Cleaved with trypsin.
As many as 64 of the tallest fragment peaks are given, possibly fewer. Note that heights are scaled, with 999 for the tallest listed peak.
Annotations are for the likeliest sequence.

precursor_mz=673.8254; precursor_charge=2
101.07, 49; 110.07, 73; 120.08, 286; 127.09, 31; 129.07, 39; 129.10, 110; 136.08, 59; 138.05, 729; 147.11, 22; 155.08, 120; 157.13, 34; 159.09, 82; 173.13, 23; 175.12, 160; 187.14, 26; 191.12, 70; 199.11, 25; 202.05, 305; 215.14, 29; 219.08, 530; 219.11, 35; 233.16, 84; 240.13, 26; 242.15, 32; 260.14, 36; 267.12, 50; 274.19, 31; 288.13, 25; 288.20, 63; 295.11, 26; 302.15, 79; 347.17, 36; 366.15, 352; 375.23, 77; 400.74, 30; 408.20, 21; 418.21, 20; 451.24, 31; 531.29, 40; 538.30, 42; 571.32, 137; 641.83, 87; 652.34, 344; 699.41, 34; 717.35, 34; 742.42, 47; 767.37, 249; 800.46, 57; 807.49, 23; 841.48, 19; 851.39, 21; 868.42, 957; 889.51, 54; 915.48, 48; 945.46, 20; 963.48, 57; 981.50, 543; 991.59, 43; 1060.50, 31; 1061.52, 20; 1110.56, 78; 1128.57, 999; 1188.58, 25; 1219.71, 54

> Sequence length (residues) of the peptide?
11 residues.

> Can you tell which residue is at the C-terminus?
R (arginine).

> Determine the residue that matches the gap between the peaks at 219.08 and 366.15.
Gap of 147.07 observed, consistent with residue mass 147.07 for phenylalanine (F).

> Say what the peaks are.
y1 +R (175.12), y2 +I (288.20), y3 +S (375.23), y4 +Y (538.30), y5 +N (652.34), y6 +D (767.37), y7 +T (868.42), y8 +L (981.50), y9 +F (1128.57), b2 +AM(ox) (219.08), b3 +F (366.15), y7-NH3 (851.39), y9-H2O (1110.56), b2-CH4SO (155.08), b3-CH4SO (302.15), precursor-CH4SO++ (641.83), int(LT-CO) (187.14), int(LT) (215.14), int(M(ox)F-CO) (267.12), int(M(ox)F) (295.11), int(M(ox)FL) (408.20), imm. F (120.08), imm. Y (136.08)

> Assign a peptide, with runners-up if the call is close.
1) AM(ox)FLTDNYSIR (99%)

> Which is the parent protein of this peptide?
lysine--tRNA ligase (SMACR_01083, A0A8S8ZWU0), residues 571 to 581.

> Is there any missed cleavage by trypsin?
No, none.

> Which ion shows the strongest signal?
That peak, m/z 1128.57, is y9: the last 9 residues (FLTDNYSIR), charge 1+.